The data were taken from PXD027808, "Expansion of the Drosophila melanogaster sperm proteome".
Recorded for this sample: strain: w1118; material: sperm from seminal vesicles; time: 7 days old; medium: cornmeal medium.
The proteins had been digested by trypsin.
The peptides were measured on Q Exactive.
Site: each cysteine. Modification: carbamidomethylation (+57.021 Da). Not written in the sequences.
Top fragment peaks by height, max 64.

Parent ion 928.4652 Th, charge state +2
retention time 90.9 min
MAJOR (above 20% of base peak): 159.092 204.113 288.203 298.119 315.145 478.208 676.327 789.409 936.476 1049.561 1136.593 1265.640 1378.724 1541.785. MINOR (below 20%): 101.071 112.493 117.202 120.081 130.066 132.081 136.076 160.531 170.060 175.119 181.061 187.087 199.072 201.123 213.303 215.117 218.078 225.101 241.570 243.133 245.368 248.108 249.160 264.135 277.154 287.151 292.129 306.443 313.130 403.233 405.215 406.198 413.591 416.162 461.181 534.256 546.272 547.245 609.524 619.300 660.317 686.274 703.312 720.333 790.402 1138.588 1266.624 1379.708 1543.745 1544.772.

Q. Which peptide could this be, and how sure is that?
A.
1. WQYLESIFIGSEDIR (confidence 0.99)

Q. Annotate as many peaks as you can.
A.
m/z 936.476: y8
m/z 315.145: b2
m/z 1136.593: y10
m/z 159.092: immonium W
m/z 1541.785: y13
m/z 676.327: y6
m/z 288.203: y2
m/z 1265.640: y11
m/z 298.119: b2-NH3
m/z 478.208: b3
m/z 789.409: y7
m/z 1378.724: y12
m/z 1049.561: y9
m/z 175.119: y1
m/z 461.181: b3-NH3
m/z 277.154: internal-YL
m/z 136.076: immonium Y
m/z 249.160: internal-YL-CO
m/z 619.300: y5
m/z 406.198: internal-YLE
m/z 720.333: b5
m/z 287.151: a2
m/z 120.081: immonium F
m/z 703.312: b5-NH3
m/z 292.129: internal-QY
m/z 534.256: internal-QYLE
m/z 243.133: internal-LE
m/z 405.215: internal-QYL
m/z 264.135: internal-QY-CO
m/z 101.071: immonium Q
m/z 201.123: internal-SI
m/z 403.233: y3

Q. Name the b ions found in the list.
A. b2, b3 and b5.